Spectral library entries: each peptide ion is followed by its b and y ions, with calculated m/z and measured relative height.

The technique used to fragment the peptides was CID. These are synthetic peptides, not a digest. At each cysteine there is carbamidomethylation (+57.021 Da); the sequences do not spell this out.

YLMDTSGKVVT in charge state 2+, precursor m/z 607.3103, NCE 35
(219.134, 10) (y2)|(277.155, 20) (b2)|(318.202, 2) (y3)|(346.203, 1) (y7++)|(408.195, 5) (b3)|
(446.297, 2) (y4)|(448.713, 2) (b8++)|(469.237, 3) (y9++)|(498.247, 36) (b9++)|(503.319, 10) (y5)|
(523.222, 10) (b4)|(525.779, 6) (y10++)|(547.781, 100) (b10++)|(590.351, 28) (y6)|(624.270, 9) (b5)|
(691.398, 12) (y7)|(711.302, 6) (b6)|(768.323, 2) (b7)|(806.425, 14) (y8)|(896.418, 13) (b8)|
(937.466, 35) (y9)|(995.487, 70) (b9)|(1094.555, 51) (b10)

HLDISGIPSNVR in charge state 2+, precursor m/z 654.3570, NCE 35
(251.150, 29) (b2)|(366.177, 15) (b3)|(475.262, 1) (y4)|(479.261, 24) (b4)|(566.293, 12) (b5)|
(567.301, 2) (b11++)|(572.315, 77) (y5)|(585.828, 1) (y11++)|(623.315, 9) (b6)|(685.399, 5) (y6)|
(736.399, 54) (b7)|(742.421, 31) (y7)|(829.453, 61) (y8)|(942.537, 29) (y9)|(1034.526, 1) (b10)|
(1057.564, 100) (y10)|(1133.595, 2) (b11)|(1170.648, 13) (y11)

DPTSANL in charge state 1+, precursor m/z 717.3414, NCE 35
(213.087, 1) (b2)|(246.145, 3) (y2)|(314.135, 13) (b3)|(317.182, 1) (y3)|(401.167, 14) (b4)|
(404.214, 7) (y4)|(472.204, 58) (b5)|(505.262, 8) (y5)|(586.247, 100) (b6)|(602.314, 7) (y6)

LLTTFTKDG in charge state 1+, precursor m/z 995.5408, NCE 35
(319.161, 3) (y3)|(328.223, 1) (b3)|(420.209, 2) (y4)|(567.277, 8) (y5)|(576.339, 7) (b5)|
(668.325, 11) (y6)|(677.387, 9) (b6)|(769.373, 12) (y7)|(805.482, 12) (b7)|(882.457, 7) (y8)|
(920.509, 100) (b8)

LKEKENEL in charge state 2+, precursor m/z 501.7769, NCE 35
(242.186, 26) (b2)|(261.145, 2) (y2)|(371.229, 21) (b3)|(371.708, 5) (b6++)|(375.187, 3) (y3)|
(381.187, 1) (y6++)|(436.230, 80) (b7++)|(445.235, 69) (y7++)|(628.366, 7) (b5)|(632.325, 16) (y5)|
(742.409, 9) (b6)|(761.368, 100) (y6)|(871.452, 11) (b7)|(889.463, 6) (y7)

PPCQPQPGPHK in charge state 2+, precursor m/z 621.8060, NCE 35
(195.113, 9) (b2)|(355.143, 14) (b3)|(381.224, 6) (y3)|(438.246, 4) (y4)|(483.202, 42) (b4)|
(524.753, 17) (y9++)|(535.299, 97) (y5)|(548.753, 71) (b10++)|(573.280, 100) (y10++)|(580.255, 6) (b5)|
(663.357, 3) (y6)|(708.313, 67) (b6)|(760.410, 69) (y7)|(805.366, 3) (b7)|(862.388, 26) (b8)|
(1048.499, 6) (y9)|(1096.499, 10) (b10)

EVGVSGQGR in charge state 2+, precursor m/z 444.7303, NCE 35
(175.119, 6) (y1)|(229.118, 6) (b2)|(232.140, 8) (y2)|(286.140, 2) (b3)|(330.675, 6) (y7++)|
(360.199, 2) (y3)|(380.209, 3) (y8++)|(385.208, 12) (b4)|(417.220, 21) (y4)|(472.240, 3) (b5)|
(504.252, 100) (y5)|(603.321, 7) (y6)|(660.342, 13) (y7)

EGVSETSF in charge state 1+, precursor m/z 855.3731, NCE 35
(286.140, 3) (b3)|(354.166, 11) (y3)|(373.172, 3) (b4)|(483.209, 13) (y4)|(502.214, 33) (b5)|
(570.241, 30) (y5)|(603.262, 52) (b6)|(669.309, 19) (y6)|(690.294, 100) (b7)

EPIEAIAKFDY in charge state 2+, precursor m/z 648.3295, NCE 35
(182.081, 4) (y1)|(227.103, 1) (b2)|(297.108, 32) (y2)|(322.158, 9) (y5++)|(340.187, 3) (b3)|
(426.745, 6) (b8++)|(444.177, 59) (y3)|(469.229, 3) (b4)|(478.740, 4) (y8++)|(500.279, 4) (b9++)|
(535.282, 34) (y9++)|(540.266, 9) (b5)|(557.793, 38) (b10++)|(572.271, 82) (y4)|(583.808, 6) (y10++)|
(643.309, 7) (y5)|(653.350, 1) (b6)|(724.388, 9) (b7)|(756.393, 100) (y6)|(827.430, 72) (y7)|
(852.483, 10) (b8)|(956.472, 35) (y8)|(999.551, 10) (b9)|(1069.556, 4) (y9)|(1114.578, 13) (b10)

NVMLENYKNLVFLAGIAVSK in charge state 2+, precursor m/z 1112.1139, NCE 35
(333.213, 4) (y3)|(345.159, 11) (b3)|(404.250, 28) (y4)|(458.243, 11) (b4)|(502.811, 3) (y10++)|
(517.334, 9) (y5)|(559.353, 7) (y11++)|(574.356, 45) (y6)|(587.286, 14) (b5)|(610.311, 5) (b10++)|
(616.374, 4) (y12++)|(645.393, 46) (y7)|(659.845, 8) (b11++)|(680.422, 3) (y13++)|(701.329, 11) (b6)|
(733.379, 25) (b12++)|(758.477, 37) (y8)|(761.953, 7) (y14++)|(789.921, 13) (b13++)|(818.975, 18) (y15++)|
(825.440, 23) (b14++)|(853.950, 40) (b15++)|(864.392, 46) (b7)|(883.496, 17) (y16++)|(905.545, 97) (y9)|
(910.492, 12) (b16++)|(940.038, 29) (y17++)|(946.011, 16) (b17++)|(992.487, 10) (b8)|(995.545, 5) (b18++)|
(1004.614, 55) (y10)|(1005.558, 100) (y18++)|(1039.061, 4) (b19++)|(1055.092, 13) (y19++)|(1117.698, 8) (y11)|
(1219.614, 23) (b10)|(1231.741, 81) (y12)|(1318.682, 48) (b11)|(1359.836, 58) (y13)|(1465.751, 21) (b12)|
(1522.899, 25) (y14)|(1578.835, 27) (b13)|(1636.942, 35) (y15)|(1649.872, 26) (b14)|(1706.893, 7) (b15)|
(1765.985, 23) (y16)|(1819.978, 19) (b16)|(1879.069, 9) (y17)|(1891.015, 9) (b17)|(1990.083, 7) (b18)

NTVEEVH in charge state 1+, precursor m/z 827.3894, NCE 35
(255.145, 16) (y2)|(315.166, 12) (b3)|(384.188, 21) (y3)|(444.209, 27) (b4)|(513.230, 34) (y4)|
(573.251, 77) (b5)|(612.299, 32) (y5)|(672.320, 100) (b6)|(713.346, 13) (y6)

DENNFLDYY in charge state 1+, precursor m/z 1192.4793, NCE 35
(473.163, 4) (b4)|(573.255, 1) (y4)|(620.231, 24) (b5)|(720.324, 4) (y5)|(733.315, 21) (b6)|
(834.367, 4) (y6)|(848.342, 29) (b7)|(948.410, 5) (y7)|(1011.405, 100) (b8)